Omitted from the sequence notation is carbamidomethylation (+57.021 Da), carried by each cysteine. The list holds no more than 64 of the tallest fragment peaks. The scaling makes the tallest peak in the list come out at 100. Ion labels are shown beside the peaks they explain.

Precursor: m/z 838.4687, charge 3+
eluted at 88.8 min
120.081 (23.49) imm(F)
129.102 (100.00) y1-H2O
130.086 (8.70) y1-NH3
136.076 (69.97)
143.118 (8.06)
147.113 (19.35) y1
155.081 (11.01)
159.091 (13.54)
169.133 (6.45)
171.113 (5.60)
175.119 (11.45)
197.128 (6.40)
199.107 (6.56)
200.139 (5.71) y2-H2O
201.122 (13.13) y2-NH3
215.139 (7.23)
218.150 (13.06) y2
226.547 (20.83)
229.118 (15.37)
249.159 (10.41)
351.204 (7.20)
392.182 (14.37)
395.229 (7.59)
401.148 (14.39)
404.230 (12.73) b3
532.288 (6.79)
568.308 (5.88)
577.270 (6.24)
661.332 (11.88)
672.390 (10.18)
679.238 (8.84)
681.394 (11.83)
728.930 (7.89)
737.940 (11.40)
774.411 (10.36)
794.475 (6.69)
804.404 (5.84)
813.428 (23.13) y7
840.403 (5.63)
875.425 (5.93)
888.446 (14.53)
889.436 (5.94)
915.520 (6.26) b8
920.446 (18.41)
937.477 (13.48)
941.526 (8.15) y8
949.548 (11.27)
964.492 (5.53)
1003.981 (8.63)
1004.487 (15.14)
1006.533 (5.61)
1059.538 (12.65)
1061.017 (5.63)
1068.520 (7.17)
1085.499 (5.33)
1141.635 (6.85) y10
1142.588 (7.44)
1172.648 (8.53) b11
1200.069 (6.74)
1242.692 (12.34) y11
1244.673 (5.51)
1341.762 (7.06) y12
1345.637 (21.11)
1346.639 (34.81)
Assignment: KFQVGQQVSGIVTSIKPFGFFAK
Match confidence: 90%
Molecular formula: C120H185N29O30 | Theoretical neutral mass: 2512.3842 Da | Error: +0.0 ppm | Matched intensity: 33% | Bond coverage: 9 of 22 | Protein match: (E)-4-hydroxy-3-methyl-but-2-enyl pyrophosphate reductase (Ferpe_1885, H9UEJ1) | Observed mass: 2512.384 Da
Apparently also in the isolation window: IDYIEQAGFKPSDLENITWDR, charge 3, m/z 837.41; its peaks: y1 175.119, b2 229.118, b3 392.182, y4 577.270, y6 804.404, y11 1345.637

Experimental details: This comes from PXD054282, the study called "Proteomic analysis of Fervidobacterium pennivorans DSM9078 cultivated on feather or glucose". Derived from Fervidobacterium pennivorans DSM 9078. Sample conditions: strain: DSM 9078; genome: CP003260. Protease used: trypsin. Acquisition instrument: Orbitrap Exploris 480.